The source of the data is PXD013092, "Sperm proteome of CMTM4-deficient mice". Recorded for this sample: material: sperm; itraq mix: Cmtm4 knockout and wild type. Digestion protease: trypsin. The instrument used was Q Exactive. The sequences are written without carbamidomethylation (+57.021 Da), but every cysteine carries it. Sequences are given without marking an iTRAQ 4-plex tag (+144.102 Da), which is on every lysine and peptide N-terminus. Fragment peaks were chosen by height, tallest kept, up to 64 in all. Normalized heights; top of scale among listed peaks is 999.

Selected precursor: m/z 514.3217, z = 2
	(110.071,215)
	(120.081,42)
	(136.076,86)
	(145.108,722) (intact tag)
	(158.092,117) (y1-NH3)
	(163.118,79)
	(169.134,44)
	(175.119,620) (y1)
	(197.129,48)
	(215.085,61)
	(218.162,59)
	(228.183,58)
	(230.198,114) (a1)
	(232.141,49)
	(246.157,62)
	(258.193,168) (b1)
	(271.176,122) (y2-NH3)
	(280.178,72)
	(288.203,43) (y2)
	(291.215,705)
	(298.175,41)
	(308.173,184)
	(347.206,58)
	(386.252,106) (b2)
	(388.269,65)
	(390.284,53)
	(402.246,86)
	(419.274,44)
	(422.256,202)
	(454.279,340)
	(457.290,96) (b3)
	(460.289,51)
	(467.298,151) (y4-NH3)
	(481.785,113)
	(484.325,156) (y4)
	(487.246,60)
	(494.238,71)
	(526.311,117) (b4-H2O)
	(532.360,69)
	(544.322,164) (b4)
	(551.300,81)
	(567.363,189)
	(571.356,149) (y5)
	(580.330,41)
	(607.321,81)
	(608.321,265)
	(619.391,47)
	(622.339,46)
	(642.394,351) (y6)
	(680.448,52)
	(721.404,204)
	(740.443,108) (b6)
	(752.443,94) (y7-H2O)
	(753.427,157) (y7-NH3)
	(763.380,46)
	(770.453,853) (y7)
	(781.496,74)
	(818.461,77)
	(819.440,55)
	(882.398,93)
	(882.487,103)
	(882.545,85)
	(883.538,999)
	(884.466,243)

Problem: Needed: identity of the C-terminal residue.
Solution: R (arginine).

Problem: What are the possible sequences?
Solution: IQASPVLR
Conf.: 99%

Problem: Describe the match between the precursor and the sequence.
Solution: -1.9 ppm, based on a calculated m/z of 514.3227.

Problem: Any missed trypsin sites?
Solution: Missed sites: 0.

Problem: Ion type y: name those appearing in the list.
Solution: y1, y2, y4, y5, y6 and y7.

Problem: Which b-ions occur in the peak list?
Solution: b1, b2, b3, b4 and b6.